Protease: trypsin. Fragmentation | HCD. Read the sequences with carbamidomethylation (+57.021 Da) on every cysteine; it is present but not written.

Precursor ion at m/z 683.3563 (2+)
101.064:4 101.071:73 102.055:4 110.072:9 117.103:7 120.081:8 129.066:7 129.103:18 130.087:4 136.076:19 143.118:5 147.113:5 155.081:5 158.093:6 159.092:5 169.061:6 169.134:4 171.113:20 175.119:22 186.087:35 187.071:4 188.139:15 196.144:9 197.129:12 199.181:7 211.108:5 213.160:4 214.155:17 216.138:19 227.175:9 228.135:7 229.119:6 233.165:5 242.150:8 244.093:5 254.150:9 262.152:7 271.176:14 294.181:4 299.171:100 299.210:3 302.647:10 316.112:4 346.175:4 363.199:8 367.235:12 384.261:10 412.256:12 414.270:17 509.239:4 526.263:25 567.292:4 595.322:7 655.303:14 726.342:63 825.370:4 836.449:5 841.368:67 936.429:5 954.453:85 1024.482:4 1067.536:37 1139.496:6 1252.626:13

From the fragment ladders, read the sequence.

The precursor sits at m/z 683.3563 with charge 2+, so the neutral mass is 1364.698 Da.

Here is the y series, read from the C-terminus and starting from water plus a proton (19.018):
y1 175.119: +156.101 = R
y2 262.152: +87.033 = S
y3 363.199: +101.047 = T
y4 526.263: +163.064 = Y
y5 655.303: +129.040 = E
y6 726.342: +71.039 = A
y7 841.368: +115.026 = D
y8 954.453: +113.085 = L/I
y9 1067.536: +113.083 = L/I
y11 1252.626: +185.090 = a gap (could be A + N, or G + Q, in either order)
Beyond the last y ion, up to the whole peptide (MH+): 113.08 = L/I

b series, N-terminal residue first, counted from a proton (1.007):
b2 171.113: +170.106 = a gap (could be A + V, or G + L/I, in either order)
b3 299.171: +128.058 = Q
b4 412.256: +113.085 = L/I

Joining the ladders at b 171.113 and y 1252.626: 57.03 = G

IGQILDAEYTSR is the matched peptide, and its calculated mass is 1364.694 Da. These steps cannot tell L from I.

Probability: 99%
Annotated peaks:
m/z 101.07: imm(Q)
m/z 102.06: imm(E)
m/z 136.08: imm(Y)
m/z 143.12: a2+
m/z 158.09: y1-NH3+
m/z 171.11: b2+
m/z 175.12: y1+
m/z 186.09: GQ internal
m/z 187.07: DA internal
m/z 199.18: IL-CO internal
m/z 214.16: QI-CO internal
m/z 227.18: IL internal
m/z 229.12: LD internal
m/z 242.15: QI internal
m/z 262.15: y2+
m/z 271.18: a3+
m/z 299.17: b3+
m/z 316.11: DAE internal
m/z 346.18: y3-NH3+
m/z 363.20: y3+
m/z 384.26: a4+
m/z 412.26: b4+
m/z 509.24: y4-NH3+
m/z 526.26: y4+
m/z 655.30: y5+
m/z 726.34: y6+
m/z 841.37: y7+
m/z 954.45: y8+
m/z 1067.54: y9+
m/z 1252.63: y11+